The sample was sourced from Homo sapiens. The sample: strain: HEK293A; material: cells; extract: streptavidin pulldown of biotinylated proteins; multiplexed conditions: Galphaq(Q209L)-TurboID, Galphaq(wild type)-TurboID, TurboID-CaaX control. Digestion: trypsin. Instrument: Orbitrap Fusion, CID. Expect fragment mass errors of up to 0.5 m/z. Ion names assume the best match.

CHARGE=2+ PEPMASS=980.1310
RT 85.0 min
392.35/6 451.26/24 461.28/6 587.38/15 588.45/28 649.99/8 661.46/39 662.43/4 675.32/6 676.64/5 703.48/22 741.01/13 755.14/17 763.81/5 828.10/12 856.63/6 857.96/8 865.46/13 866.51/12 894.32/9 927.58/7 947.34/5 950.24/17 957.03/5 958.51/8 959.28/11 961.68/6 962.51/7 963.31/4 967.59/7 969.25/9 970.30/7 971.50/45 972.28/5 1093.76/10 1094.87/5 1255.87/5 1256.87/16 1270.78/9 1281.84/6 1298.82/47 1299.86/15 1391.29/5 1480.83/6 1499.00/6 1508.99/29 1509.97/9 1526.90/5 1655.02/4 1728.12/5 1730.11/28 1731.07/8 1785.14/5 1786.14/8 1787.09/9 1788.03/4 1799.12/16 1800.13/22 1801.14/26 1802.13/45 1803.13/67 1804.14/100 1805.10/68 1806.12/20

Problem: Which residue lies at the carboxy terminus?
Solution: K (lysine).

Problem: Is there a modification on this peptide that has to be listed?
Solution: Yes, it has a TMTpro tag on the N-terminus, a TMTpro tag on K5 and a TMTpro tag on K8.

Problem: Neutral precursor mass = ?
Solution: Taking the proton mass 1.00728 off the m/z and then multiplying by 2 gives 1958.247 Da.

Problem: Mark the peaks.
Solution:
y1 451.26
y3 661.46
y4 1093.76
y5 1256.87
y7 1499.00
b1 461.28
b3 703.48
b5 1298.82
b5^2 649.99
b7 1508.99
b7^2 755.14
y7-H2O^2 741.01
b5-NH3 1281.84
a3 675.32
a5 1270.78
p-H2O^2 971.50
y3 M+1 662.43
y4 M+1 1094.87
b5 M+1 1299.86
b7 M+1 1509.97

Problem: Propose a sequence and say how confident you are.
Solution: [TMTpro]-RLEYK[TMTpro]PIK[TMTpro] (98%)

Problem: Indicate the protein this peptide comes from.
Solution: Pyruvate carboxylase, mitochondrial (PC, P11498), residues 31 to 38.